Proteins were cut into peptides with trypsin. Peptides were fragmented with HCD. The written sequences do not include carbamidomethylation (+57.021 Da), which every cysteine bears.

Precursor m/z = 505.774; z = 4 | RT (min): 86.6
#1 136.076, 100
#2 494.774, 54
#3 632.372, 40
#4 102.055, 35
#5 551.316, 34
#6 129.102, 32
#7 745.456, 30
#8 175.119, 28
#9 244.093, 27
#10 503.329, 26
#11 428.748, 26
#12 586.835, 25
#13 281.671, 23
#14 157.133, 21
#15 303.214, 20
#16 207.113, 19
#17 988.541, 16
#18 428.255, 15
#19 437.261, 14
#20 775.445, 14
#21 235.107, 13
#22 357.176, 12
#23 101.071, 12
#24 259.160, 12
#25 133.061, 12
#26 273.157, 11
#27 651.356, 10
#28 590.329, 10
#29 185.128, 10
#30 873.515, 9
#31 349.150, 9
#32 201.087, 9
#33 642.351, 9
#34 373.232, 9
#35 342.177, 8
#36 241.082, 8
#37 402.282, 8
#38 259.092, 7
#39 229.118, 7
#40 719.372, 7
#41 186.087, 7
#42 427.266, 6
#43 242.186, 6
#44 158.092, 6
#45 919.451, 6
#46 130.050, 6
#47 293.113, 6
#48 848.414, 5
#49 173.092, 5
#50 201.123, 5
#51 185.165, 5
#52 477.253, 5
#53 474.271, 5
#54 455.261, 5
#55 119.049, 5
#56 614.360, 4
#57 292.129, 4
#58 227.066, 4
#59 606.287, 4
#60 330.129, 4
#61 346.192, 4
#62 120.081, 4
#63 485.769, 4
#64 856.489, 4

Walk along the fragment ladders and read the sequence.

With m/z 505.774 and charge 4+, the precursor has a neutral mass of 2019.067 Da.

y ions read from the C-terminal end; the starting point is water plus a proton (19.018):
y1 175.119: +156.101 = R
y2 303.214: +128.095 = K
y3 402.282: +99.068 = V
y4 503.329: +101.047 = T
y5 632.372: +129.043 = E
y6 745.456: +113.084 = L/I
y7 873.515: +128.059 = Q
y8 988.541: +115.026 = D
Spacing between the final y ion and MH+: 1031.53 = a stretch that the mass alone does not identify

The b series is read from the N-terminus and starts from a proton (1.007):
b2 242.186: +241.179 = possibly K + L/I (order not shown)
b4 427.266: +185.080 = possibly A + N, or G + Q (order not shown)
b5 590.329: +163.063 = Y
b6 719.372: +129.043 = E
b7 848.414: +129.042 = E
b8 919.451: +71.037 = A

Across the two ladders, b 919.451 to the complement of y 988.541: 113.09 = L/I

So far the sequence reads [241.179][185.080]YEEALDQLETVKR, with masses in place of the unread parts. Any L could be I.

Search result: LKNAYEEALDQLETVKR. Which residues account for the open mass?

241.179 Da is LK, whose residues add up to 241.179.
185.080 Da is NA, whose residues add up to 185.080.
The whole peptide comes to 2019.064 Da, against 2019.067 measured.

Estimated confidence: almost certain
Peak annotations:
* 101.071 = immonium Q
* 102.055 = immonium E
* 136.076 = immonium Y
* 157.133 = int(AL-28)
* 158.092 = y1-17
* 173.092 = int(EA-28)
* 175.119 = y1
* 185.128 = int(AL)
* 186.087 = int(NA)
* 201.087 = int(EA)
* 201.123 = int(TV)
* 207.113 = int(AY-28)
* 229.118 = int(LD)
* 235.107 = int(AY)
* 241.082 = int(EE-18)
* 242.186 = b2
* 244.093 = int(DQ)
* 259.092 = int(EE)
* 293.113 = int(YE)
* 303.214 = y2
* 330.129 = int(EEA)
* 349.150 = int(NAY)
* 357.176 = int(LDQ)
* 373.232 = y6^2
* 402.282 = y3
* 427.266 = b4
* 428.255 = y7-18^2
* 428.748 = y7-17^2
* 437.261 = y7^2
* 485.769 = y8-18^2
* 494.774 = y8^2
* 503.329 = y4
* 551.316 = y9^2
* 586.835 = y10^2
* 590.329 = b5
* 614.360 = y5-18
* 632.372 = y5
* 642.351 = y11-18^2
* 651.356 = y11^2
* 719.372 = b6
* 745.456 = y6
* 848.414 = b7
* 856.489 = y7-17
* 873.515 = y7
* 919.451 = b8
* 988.541 = y8